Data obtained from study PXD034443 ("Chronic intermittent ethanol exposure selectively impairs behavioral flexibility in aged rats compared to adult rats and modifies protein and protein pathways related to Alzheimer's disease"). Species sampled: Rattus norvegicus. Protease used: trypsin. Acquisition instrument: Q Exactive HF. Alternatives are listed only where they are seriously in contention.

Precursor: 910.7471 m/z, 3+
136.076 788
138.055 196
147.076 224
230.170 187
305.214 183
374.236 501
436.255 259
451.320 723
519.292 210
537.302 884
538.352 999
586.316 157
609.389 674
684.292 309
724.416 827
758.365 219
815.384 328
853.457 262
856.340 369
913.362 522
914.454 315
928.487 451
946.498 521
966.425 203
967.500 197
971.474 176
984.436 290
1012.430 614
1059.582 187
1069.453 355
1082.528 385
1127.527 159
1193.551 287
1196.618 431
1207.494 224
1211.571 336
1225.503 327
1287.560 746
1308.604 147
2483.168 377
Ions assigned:
451.320,y1 +K(+304.21)
538.352,y2 +S
609.389,y3 +A
724.416,y4 +D
853.457,y5 +E
967.500,y6 +N
1082.528,y7 +D
1211.571,y8 +E
684.292,b3 +(+304.21)-S(+79.97)PD
856.340,b5 +GD
913.362,b6 +G
1012.430,b7 +V
1069.453,b8 +G
1193.551,y8-H2O
586.316,b3-H3PO4
758.365,b5-H3PO4
815.384,b6-H3PO4
914.454,b7-H3PO4
971.474,b8-H3PO4
1225.503,b10-H2O
1308.604,b11-H3PO4
984.436,a7
136.076,imm(Y)
305.214,intact tag
Peptide matches:
1) (+304.21)-S(+79.97)PDGDGVGSSYIEDNEDASK(+304.21) (prob. 99%)
Mods: a TMTpro tag on the N-terminus, phosphorylation on S1 and a TMTpro tag on K20
Chemical formula: C98[13C]14H175N24[15N]4O48P
Calculated mass: 2729.2202 Da
Cleavages seen: 13 of 19
Neutral mass: 2729.219 Da